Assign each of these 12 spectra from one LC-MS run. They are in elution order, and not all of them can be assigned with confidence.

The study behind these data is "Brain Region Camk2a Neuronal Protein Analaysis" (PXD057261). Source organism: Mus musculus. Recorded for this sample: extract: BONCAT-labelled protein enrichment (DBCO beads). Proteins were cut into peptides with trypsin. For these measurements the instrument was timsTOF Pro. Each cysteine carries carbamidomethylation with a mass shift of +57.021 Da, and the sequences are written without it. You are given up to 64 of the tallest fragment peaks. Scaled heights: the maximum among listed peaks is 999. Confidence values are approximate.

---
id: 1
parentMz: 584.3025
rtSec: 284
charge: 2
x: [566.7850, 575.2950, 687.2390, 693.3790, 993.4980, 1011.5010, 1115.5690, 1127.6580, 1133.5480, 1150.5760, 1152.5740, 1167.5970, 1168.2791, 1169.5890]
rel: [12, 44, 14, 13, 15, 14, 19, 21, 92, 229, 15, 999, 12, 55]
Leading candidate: QQSNEHLRR, probability 0.60
Precursor neutral mass: 1166.590 Da
Identified fragments:
575.2950 precursor-H2O(2+)
693.3790 y5-NH3
993.4980 b8
1167.5970 precursor

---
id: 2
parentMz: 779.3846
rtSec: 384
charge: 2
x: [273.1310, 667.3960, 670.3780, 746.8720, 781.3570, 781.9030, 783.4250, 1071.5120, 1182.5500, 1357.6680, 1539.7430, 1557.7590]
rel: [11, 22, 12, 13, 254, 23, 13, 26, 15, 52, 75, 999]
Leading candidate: SLASQSSDDHLNKR, probability 0.60
Precursor neutral mass: 1556.755 Da
Identified fragments:
667.3960 y5
1071.5120 y9
1182.5500 y10-NH3
1357.6680 y12
1557.7590 precursor

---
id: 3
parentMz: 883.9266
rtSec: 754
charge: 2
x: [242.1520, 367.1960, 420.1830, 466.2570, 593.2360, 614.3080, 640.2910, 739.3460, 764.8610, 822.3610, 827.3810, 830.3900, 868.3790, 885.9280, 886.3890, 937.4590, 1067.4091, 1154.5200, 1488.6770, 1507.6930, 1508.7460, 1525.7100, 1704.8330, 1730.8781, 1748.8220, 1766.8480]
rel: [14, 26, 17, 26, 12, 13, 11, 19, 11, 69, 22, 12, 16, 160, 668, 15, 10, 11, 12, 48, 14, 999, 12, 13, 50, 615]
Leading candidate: LQPSSTSESM[Oxidation]DQLLSK, probability 0.90
Precursor neutral mass: 1765.839 Da | Residues the ladder does not order: P3-T6, S7-E8, S9-K16
Identified fragments:
242.1520 b2
614.3080 b6
827.3810 y15(2+)
830.3900 b8
937.4590 y8
1507.6930 y14-H2O
1525.7100 y14
1766.8480 precursor

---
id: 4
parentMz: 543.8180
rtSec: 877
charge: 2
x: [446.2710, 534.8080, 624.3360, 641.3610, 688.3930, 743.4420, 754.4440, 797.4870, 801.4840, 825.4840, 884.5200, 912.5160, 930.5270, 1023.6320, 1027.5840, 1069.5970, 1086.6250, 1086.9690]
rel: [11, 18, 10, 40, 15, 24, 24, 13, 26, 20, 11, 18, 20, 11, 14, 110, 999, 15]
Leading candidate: RELLELASR, probability 0.90
Precursor neutral mass: 1085.621 Da | Residues the ladder does not order: L4-E5
Identified fragments:
446.2710 y4
534.8080 precursor-H2O(2+)
624.3360 b5-NH3
641.3610 b5
688.3930 y6
754.4440 b6
797.4870 a7
801.4840 y7
825.4840 b7
884.5200 a8
912.5160 b8
930.5270 y8
1086.6250 precursor

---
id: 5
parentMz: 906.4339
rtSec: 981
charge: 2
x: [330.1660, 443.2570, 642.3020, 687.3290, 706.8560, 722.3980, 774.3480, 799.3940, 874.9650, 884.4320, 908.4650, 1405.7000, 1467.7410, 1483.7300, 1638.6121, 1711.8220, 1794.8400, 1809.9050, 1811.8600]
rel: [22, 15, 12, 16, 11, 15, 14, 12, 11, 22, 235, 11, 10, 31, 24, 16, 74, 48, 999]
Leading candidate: SEILDETDLYTDNRK, probability 0.60
Precursor neutral mass: 1810.853 Da
Identified fragments:
330.1660 b3
443.2570 b4
687.3290 b6
1811.8600 precursor

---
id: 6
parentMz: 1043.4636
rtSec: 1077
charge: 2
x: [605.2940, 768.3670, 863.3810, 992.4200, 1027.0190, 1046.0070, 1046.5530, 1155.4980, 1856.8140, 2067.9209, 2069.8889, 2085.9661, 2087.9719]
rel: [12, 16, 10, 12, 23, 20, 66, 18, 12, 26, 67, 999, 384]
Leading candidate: ETFNLYYYESDNDKER, probability 0.90
Precursor neutral mass: 2084.913 Da | Residues the ladder does not order: E1-L5, S10-R16
Identified fragments:
605.2940 b5
768.3670 b6
863.3810 y7
992.4200 y8
1155.4980 y9

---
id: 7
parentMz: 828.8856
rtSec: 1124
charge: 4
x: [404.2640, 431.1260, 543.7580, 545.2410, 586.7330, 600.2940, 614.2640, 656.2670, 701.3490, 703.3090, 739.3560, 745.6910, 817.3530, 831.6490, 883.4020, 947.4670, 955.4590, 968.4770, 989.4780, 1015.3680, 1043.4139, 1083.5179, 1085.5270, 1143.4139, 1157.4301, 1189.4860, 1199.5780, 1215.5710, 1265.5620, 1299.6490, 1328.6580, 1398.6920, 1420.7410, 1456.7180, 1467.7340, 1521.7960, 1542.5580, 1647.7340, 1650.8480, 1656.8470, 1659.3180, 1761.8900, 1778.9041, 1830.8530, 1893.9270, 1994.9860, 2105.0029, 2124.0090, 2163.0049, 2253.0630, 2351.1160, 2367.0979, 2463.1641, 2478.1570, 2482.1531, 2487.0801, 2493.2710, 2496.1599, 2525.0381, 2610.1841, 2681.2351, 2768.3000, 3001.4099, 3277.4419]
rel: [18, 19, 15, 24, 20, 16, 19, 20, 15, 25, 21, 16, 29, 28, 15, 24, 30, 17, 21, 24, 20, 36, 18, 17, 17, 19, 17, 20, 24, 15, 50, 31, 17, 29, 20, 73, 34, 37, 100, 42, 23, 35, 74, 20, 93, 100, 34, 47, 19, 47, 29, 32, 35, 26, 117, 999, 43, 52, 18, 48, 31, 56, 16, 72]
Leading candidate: QGMDLSANQDEETDQETFQLEIDRDTRK, probability 0.90
Precursor neutral mass: 3311.513 Da | Residues the ladder does not order: Q1-L5, Q9-D10, F18-D25, T26-K28
Identified fragments:
404.2640 y3
545.2410 b5
614.2640 b6-H2O
703.3090 b7
817.3530 b8
947.4670 y15(2+)
989.4780 y16-NH3(2+)
1043.4139 b10-NH3
1189.4860 b11
1420.7410 y11
1521.7960 y12
1650.8480 y13
1761.8900 y14-NH3
1778.9041 y14
1893.9270 y15
1994.9860 y16
2124.0090 y17
2253.0630 y18
2478.1570 y20-H2O
2496.1599 y20
2610.1841 y21
2681.2351 y22
2768.3000 y23

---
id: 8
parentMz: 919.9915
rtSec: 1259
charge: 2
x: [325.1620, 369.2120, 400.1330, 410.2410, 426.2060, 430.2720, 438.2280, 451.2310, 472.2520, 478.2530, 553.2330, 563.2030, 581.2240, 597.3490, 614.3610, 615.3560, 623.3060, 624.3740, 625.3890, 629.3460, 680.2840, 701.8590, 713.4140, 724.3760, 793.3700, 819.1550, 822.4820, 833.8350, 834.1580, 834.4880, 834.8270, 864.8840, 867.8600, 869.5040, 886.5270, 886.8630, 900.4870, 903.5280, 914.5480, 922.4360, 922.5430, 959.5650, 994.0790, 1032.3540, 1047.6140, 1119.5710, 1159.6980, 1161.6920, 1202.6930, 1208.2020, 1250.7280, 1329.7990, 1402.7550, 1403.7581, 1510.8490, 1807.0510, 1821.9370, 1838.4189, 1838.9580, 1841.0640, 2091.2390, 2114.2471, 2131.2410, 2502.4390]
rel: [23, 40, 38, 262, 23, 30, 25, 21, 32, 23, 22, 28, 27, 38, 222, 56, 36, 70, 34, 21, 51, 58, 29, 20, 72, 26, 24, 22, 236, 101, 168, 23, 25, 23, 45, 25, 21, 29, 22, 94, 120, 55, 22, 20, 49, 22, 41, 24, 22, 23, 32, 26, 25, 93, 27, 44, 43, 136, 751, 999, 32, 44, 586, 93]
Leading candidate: SDQSYVISFVVPNQKK, probability 0.90
Precursor neutral mass: 1837.968 Da | Residues the ladder does not order: S1-Y5, F9-V11, P12-K16
Identified fragments:
563.2030 b5-H2O
581.2240 b5
614.3610 y5
680.2840 b6
793.3700 b7
959.5650 y8
1159.6980 y10
1838.9580 precursor

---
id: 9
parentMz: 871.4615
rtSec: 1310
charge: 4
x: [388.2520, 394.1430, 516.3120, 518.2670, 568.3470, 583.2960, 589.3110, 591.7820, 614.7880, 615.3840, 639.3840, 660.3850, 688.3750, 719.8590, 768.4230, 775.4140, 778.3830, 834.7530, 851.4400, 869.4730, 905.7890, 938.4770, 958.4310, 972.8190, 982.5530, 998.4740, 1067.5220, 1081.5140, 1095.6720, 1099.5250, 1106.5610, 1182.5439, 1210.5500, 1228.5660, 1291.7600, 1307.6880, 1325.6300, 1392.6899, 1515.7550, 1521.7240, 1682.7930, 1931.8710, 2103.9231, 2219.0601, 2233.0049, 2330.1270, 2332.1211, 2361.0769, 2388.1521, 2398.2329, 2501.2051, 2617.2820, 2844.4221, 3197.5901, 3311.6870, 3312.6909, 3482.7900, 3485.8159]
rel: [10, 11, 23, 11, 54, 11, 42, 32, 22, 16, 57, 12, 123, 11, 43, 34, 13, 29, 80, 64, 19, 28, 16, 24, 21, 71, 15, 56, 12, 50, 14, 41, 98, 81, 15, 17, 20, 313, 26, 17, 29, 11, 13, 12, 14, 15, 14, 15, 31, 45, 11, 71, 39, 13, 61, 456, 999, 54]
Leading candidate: IWHHTFYNELRVAPEEHPMLLTEAPLNPK, probability 0.90
Precursor neutral mass: 3481.817 Da | Residues the ladder does not order: I1-N8, L10-M19, P25-K29
Identified fragments:
568.3470 y5
614.7880 b9(2+)
639.3840 y6
768.4230 y7
851.4400 y15-NH3(2+)
869.4730 y8
905.7890 b22(3+)
938.4770 b15-H2O(2+)
982.5530 y9
1081.5140 b8-H2O
1099.5250 b8
1210.5500 b9-H2O
1228.5660 b9
2388.1521 b19
2501.2051 b20
2844.4221 b23
3482.7900 precursor

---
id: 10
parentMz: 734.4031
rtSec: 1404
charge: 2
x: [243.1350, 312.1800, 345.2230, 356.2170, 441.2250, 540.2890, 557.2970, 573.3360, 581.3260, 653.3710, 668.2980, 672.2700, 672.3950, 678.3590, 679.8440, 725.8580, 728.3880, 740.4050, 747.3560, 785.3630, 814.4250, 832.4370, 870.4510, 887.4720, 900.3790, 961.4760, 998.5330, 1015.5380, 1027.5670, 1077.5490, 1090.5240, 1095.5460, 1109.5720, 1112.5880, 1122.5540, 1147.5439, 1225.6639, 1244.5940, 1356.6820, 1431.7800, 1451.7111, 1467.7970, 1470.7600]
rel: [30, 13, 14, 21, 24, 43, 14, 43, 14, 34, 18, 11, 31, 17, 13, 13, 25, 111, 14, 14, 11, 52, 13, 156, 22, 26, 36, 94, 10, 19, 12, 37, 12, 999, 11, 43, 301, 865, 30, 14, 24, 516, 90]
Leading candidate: IELPQFSIVEHR, probability 0.99
Precursor neutral mass: 1466.792 Da | Residues the ladder does not order: I1-E2, H11-R12
Identified fragments:
243.1350 b2
312.1800 y2
356.2170 b3
441.2250 y3
540.2890 y4
581.3260 b5
653.3710 y5
728.3880 b6
740.4050 y6
870.4510 y7-NH3
887.4720 y7
1015.5380 y8
1027.5670 b9
1095.5460 y9-NH3
1112.5880 y9
1225.6639 y10
1467.7970 precursor

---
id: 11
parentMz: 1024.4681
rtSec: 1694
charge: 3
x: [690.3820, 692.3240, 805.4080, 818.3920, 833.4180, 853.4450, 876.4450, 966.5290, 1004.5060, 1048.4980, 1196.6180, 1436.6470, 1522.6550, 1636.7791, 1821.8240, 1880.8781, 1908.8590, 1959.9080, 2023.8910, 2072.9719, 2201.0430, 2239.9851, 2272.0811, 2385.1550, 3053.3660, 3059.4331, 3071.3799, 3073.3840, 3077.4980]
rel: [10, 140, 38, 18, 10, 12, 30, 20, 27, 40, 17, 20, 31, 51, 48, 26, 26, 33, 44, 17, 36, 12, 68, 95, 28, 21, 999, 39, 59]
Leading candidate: FKEPPAYGPM[Oxidation]CDILWSDPLEDFGNEK, probability 0.60
Precursor neutral mass: 3070.382 Da
Identified fragments:
818.3920 b14(2+)
833.4180 b7
1048.4980 y9
1436.6470 y12
1522.6550 b13
1821.8240 b15
1880.8781 a16
1908.8590 b16
2023.8910 b17
3071.3799 precursor

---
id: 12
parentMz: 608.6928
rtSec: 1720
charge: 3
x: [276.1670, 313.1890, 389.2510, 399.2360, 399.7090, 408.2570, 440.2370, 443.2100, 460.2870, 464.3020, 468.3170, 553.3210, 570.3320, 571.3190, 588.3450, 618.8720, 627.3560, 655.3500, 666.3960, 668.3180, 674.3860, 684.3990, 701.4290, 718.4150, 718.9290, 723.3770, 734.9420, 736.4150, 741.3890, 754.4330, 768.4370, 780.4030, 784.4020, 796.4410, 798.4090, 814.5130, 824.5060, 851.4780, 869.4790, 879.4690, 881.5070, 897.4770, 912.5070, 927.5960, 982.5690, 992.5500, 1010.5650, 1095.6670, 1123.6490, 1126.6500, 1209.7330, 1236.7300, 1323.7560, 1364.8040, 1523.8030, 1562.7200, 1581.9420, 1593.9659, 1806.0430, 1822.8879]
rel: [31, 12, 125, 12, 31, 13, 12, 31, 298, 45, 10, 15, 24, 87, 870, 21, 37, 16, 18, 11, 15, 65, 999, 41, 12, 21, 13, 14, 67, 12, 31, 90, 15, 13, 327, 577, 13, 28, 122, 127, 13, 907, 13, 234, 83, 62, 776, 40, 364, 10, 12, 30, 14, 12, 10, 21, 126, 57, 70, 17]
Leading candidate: EIIRNDGVLLLQALTR, probability 0.99
Precursor neutral mass: 1823.057 Da | Residues the ladder does not order: E1-I2, I3-D6, T15-R16
Identified fragments:
276.1670 y2
313.1890 internal LQA
389.2510 y3
399.7090 b7(2+)
440.2370 b8-H2O(2+)
460.2870 y4
464.3020 y8(2+)
468.3170 internal LLLQ
553.3210 b10-H2O(2+)
570.3320 y5-H2O
571.3190 y5-NH3
588.3450 y5
618.8720 b11(2+)
674.3860 b12-NH3(2+)
684.3990 y6-NH3
701.4290 y6
718.4150 b13(2+)
723.3770 b6-H2O
741.3890 b6
780.4030 b7-H2O
798.4090 b7
814.5130 y7
869.4790 a8
879.4690 b8-H2O
897.4770 b8
927.5960 y8
982.5690 a9
992.5500 b9-H2O
1010.5650 b9
1123.6490 b10
1236.7300 b11
1581.9420 y14